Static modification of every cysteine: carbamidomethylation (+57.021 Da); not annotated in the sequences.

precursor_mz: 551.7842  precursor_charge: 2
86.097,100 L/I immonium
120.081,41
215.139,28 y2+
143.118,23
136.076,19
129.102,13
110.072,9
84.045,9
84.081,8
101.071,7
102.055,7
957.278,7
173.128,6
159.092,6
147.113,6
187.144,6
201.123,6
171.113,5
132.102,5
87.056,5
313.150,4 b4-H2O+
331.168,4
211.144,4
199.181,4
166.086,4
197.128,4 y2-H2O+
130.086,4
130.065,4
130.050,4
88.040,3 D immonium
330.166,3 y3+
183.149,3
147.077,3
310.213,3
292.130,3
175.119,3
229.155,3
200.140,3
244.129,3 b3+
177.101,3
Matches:
1) SGVSITIDDPV 0.60
Neutral mass: 1101.554 Da

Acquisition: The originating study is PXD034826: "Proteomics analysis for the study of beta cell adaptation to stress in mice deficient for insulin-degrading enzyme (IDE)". Sample from Mus musculus. Experimental condition: strain: NOD; material: pancreatic islets. The sample was digested using trypsin. The mass spectrometer used for acquisition was timsTOF. Fragments with a clear isotope pattern were recalculated as singly charged ions.